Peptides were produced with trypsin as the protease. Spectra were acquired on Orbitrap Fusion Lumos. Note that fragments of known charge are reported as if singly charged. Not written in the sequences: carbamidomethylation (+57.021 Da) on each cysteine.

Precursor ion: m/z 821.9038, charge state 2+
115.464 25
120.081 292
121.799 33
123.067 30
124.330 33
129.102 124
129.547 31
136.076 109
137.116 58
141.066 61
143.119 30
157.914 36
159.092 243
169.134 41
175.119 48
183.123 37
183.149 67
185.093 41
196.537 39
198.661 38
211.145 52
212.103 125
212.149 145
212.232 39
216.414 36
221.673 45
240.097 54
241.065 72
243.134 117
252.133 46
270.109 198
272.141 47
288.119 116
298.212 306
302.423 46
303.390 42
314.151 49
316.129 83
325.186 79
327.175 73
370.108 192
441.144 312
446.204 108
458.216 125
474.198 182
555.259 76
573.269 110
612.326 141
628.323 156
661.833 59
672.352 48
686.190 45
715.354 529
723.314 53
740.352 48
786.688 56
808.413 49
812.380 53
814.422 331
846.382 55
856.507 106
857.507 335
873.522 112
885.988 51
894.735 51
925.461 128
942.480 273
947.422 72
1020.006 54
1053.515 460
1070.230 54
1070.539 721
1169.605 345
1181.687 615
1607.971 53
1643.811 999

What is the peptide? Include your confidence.
ASEWVQQVSGLMDGK(+8)
Match confidence: almost certain
Runners-up: nothing close

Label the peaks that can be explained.
137.116 is y1-H2O | 141.066 is b2-H2O | 159.092 is imm(W) | 212.149 is y2 | 270.109 is b3-H2O | 288.119 is b3 | 316.129 is int. EW | 327.175 is y3 | 446.204 is a4 | 458.216 is y4 | 474.198 is b4 | 555.259 is b5-H2O | 573.269 is b5 | 628.323 is y6 | 715.354 is y7 | 814.422 is y8 | 925.461 is y9-NH3 | 942.480 is y9 | 1053.515 is y10-NH3 | 1070.539 is y10 | 1169.605 is y11